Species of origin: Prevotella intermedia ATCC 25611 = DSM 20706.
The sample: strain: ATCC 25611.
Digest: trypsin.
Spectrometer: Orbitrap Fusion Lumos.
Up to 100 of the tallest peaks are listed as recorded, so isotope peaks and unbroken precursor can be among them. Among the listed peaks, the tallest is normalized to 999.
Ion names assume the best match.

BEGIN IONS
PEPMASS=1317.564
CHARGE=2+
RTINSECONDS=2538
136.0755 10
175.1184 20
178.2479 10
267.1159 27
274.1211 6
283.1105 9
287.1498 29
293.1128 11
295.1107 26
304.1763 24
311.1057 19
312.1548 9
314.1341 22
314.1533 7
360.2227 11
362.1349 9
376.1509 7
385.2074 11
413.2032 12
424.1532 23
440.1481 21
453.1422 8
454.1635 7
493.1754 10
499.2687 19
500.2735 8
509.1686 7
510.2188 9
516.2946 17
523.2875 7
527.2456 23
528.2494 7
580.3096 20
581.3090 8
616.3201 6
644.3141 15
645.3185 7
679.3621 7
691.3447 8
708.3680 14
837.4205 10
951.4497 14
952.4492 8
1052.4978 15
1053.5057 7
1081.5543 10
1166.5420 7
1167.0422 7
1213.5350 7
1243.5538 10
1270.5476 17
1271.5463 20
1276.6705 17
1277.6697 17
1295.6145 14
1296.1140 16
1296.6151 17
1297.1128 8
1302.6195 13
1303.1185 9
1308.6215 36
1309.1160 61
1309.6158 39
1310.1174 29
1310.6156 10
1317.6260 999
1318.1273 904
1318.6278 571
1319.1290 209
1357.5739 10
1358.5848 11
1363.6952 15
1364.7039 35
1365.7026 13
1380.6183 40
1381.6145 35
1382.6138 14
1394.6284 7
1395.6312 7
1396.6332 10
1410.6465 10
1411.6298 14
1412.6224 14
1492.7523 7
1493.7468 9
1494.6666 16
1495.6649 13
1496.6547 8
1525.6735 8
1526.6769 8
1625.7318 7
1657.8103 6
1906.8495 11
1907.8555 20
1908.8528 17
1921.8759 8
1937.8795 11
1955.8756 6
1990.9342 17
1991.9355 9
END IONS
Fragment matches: 360.2227 (y3 +NVK) | 523.2875 (y4 +Y) | 580.3096 (y5 +G) | 708.3680 (y6 +Q) | 837.4205 (y7 +E) | 951.4497 (y8 +N) | 1052.4978 (y9 +T) | 1410.6465 (y12 +PTC[Carbamidomethyl]) | 1525.6735 (y13 +N[Deamidated]) | 1937.8795 (y17) | 295.1107 (b2 +MY) | 424.1532 (b3 +E) | 691.3447 (y6-17) | 267.1159 (a2) | 312.1548 (internal VN[Deamidated]P) | 314.1341 (internal PTD) | 413.2032 (internal PTDV) | 453.1422 (internal YEC[Carbamidomethyl]) | 136.0755 (Y immonium) | 581.3090 (y5 13C) | 952.4492 (y8 13C) | 1053.5057 (y9 13C) | 1526.6769 (y13 13C)
Candidate: MYEC[Carbamidomethyl]LPTDVN[Deamidated]PTC[Carbamidomethyl]TNEQGYNVK [favoured] / MYEC[Carbamidomethyl]LPTDVNPTC[Carbamidomethyl]TNEQGYNVK with an M+1 precursor [outside chance]
The extra dalton could be deamidation or an isotope peak.
Precursor neutral mass: 2633.113 Da